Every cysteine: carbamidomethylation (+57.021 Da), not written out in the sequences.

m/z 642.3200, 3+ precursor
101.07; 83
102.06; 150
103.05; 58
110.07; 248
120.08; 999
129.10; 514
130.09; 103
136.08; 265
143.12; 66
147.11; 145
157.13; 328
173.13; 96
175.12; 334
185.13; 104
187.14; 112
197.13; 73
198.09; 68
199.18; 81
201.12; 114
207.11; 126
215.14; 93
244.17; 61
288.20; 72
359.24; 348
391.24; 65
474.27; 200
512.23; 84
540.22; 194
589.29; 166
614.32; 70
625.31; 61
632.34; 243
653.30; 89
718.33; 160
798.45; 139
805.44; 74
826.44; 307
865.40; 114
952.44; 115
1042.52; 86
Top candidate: AIIRENEFSFEDN(deam)AIR (0.99)
Modified residues: deamidation on N13
Chemical formula: C84H129N23O29
Calculated mass: 1923.9327 Da
Matched intensity: 53%
Protein's organism: Homo sapiens
Measured neutral mass: 1923.938 Da
Peak assignments:
y1+ +R: 175.12
y2+ +I: 288.20
y3+ +A: 359.24
y4+ +N(deam): 474.27
y5+ +D: 589.29
y6+ +E: 718.33
y7+ +F: 865.40
y8+ +S: 952.44
b2+ +AI: 185.13
b7+: 826.44
b9-H2O+: 1042.52
a2+: 157.13
a7+: 798.45
E immonium: 102.06
F immonium: 120.08

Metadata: Sampled organism(s): Homo sapiens. The sample: material: peripheral blood mononuclear cells; treatment: untreated control; extract: nuclear proteins; method: Q Exactive LC-MS/MS. Proteolysis was carried out with trypsin. Dissociation method: HCD.